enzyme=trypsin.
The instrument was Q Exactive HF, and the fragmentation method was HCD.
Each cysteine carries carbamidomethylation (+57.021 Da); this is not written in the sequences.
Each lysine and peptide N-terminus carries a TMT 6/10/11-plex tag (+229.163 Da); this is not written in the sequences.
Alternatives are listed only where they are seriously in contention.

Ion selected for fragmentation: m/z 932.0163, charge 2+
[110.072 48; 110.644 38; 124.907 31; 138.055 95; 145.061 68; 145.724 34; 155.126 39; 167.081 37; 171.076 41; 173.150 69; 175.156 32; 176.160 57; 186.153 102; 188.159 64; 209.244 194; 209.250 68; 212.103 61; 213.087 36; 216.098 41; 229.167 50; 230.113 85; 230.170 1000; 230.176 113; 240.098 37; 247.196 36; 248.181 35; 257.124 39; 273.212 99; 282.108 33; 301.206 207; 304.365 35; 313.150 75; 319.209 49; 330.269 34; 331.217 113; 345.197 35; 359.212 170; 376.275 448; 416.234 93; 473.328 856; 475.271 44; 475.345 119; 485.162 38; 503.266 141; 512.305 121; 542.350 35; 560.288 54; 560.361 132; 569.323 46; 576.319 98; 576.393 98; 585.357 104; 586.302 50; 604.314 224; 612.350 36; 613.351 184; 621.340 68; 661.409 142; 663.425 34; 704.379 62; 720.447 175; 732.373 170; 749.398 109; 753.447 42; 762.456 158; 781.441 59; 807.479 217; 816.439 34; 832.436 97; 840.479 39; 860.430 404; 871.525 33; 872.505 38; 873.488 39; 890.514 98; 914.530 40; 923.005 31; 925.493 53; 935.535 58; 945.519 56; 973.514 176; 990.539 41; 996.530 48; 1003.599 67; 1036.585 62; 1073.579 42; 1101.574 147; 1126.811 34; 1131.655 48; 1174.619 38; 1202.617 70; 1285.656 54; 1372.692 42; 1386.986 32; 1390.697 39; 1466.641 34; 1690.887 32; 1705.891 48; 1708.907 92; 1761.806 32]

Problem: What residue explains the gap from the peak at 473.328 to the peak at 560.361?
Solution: Taking the difference yields 87.033, in agreement with serine (S), residue mass 87.032.

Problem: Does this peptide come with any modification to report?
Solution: Negative.

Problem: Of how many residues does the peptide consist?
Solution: Peptide length = 13 residues.

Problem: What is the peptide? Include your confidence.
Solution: EGSTQQLQTTSPK
Conf.: 0.99
Close rivals: nothing close

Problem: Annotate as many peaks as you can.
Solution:
* 376.275 = y(1)
* 473.328 = y(2)
* 560.361 = y(3)
* 661.409 = y(4)
* 762.456 = y(5)
* 890.514 = y(6)
* 1003.599 = y(7)
* 1131.655 = y(8)
* 359.212 = b(1)
* 416.234 = b(2)
* 503.266 = b(3)
* 604.314 = b(4)
* 732.373 = b(5)
* 860.430 = b(6)
* 973.514 = b(7)
* 1101.574 = b(8)
* 1202.617 = b(9)
* 1390.697 = b(11)
* 542.350 = y(3)-H2O
* 872.505 = y(6)-H2O
* 873.488 = y(6)-NH3
* 586.302 = b(4)-H2O
* 1285.656 = b(10)-H2O
* 1372.692 = b(11)-H2O
* 331.217 = a(1)
* 475.271 = a(3)
* 576.319 = a(4)
* 704.379 = a(5)
* 832.436 = a(6)
* 945.519 = a(7)
* 1073.579 = a(8)
* 1174.619 = a(9)
* 923.005 = parent-H2O++
* 145.061 = internal-GS
* 212.103 = internal-TQ-H2O
* 230.113 = internal-TQ
* 257.124 = internal-QQ
* 230.170 = whole tag

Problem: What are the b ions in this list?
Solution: b1, b2, b3, b4, b5, b6, b7, b8, b9 and b11.

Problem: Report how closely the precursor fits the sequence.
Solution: Theoretical m/z = 932.0148, thus error = +1.6 ppm.

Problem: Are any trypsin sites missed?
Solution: Missed sites: 0.

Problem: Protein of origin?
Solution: RNA-binding protein 26 (RBM26, Q5T8P6), residues 606 to 618.